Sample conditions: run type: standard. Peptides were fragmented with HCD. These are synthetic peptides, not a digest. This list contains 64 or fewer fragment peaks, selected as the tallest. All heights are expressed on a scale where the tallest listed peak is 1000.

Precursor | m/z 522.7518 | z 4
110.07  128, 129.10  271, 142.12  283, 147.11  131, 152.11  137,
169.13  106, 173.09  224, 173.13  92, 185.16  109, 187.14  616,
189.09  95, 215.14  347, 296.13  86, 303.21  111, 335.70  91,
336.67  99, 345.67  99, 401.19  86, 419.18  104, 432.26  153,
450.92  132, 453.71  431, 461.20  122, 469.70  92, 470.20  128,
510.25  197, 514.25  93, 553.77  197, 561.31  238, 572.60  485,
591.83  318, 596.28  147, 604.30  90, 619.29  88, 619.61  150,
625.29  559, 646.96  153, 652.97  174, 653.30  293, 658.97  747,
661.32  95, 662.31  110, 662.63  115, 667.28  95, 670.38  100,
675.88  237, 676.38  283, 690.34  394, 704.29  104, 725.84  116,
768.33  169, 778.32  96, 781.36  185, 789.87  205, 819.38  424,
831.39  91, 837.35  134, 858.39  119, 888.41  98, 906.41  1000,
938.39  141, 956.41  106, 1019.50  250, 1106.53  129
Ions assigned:
147.11  y_1
303.21  y_2
432.26  y_3
690.34  y_5
345.67  y_5^2
819.38  y_6
906.41  y_7
453.71  y_7^2
1019.50  y_8
510.25  y_8^2
1106.53  y_9
553.77  y_9^2
604.30  y_10^2
661.32  y_11^2
725.84  y_12^2
789.87  y_13^2
858.39  y_14^2
572.60  y_14^3
596.28  y_15^3
625.29  y_16^3
658.97  y_17^3
215.14  b_2
129.10  y_1-H2O
336.67  y_5-H2O^2
401.19  y_6-H2O^2
888.41  y_7-H2O
781.36  y_13-NH3^2
187.14  a_2
189.09  int. TS
296.13  int. SAH
110.07  imm H
Plausible peptides:
1) LTSAHQENTSLSEEEERK, probability 99%
Elemental formula: C84H138N26O36
Precursor error: +0.7 ppm
Intensity explained: 62%
Bond coverage: 16 of 17
Measured neutral mass: 2086.978 Da